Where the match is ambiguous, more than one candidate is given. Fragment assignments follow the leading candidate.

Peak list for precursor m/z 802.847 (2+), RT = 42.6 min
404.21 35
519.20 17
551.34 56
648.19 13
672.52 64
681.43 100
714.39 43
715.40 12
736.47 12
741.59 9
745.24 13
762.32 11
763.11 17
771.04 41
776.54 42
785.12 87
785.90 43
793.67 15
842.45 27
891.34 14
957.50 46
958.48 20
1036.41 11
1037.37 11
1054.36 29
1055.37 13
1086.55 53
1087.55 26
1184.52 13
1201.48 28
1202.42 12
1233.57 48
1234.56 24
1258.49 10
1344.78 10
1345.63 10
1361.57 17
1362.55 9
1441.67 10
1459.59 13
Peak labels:
404.21 → y4
519.20 → b4
551.34 → y5
648.19 → b5
681.43 → y11++
714.39 → y6
715.40 → y6 M+1
736.47 → y12-H2O++
745.24 → b6-H2O
793.67 → parent-H2O++
842.45 → y7
891.34 → b7
957.50 → y8
958.48 → y8 M+1
1036.41 → b8-H2O
1054.36 → b8
1055.37 → b8 M+1
1086.55 → y9
1087.55 → y9 M+1
1184.52 → b9-NH3
1201.48 → b9
1202.42 → b9 M+1
1233.57 → y10
1234.56 → y10 M+1
1258.49 → b10
1345.63 → b11
1361.57 → y11
1362.55 → y11 M+1
1441.67 → b12-NH3
Best hit: DQQM[Oxidation]EDQYFGSIK (confidence 0.99)
Elemental formula: C68H101N17O26S | Calculated mass: 1603.6824 Da | Bonds covered: 10 of 12 | Observed mass: 1603.679 Da | Order taken from the database: D1-Q2, I12-K13

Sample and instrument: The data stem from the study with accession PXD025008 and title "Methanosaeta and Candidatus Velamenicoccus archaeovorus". Experimental condition: run type: fraction series; organism: Methanosaeta and Candidatus Velamenicoccus archaeovorus (enrichment culture); material: cells; medium: methanogenic medium with limonene as carbon source; extract: 10 000 S pellet (10kS cells); fraction: gel slice 01. Digestion was done with trypsin. Fragmentation: CID; instrument: LTQ Orbitrap Velos. Low-resolution MS/MS; allow 0.5 m/z on fragment masses.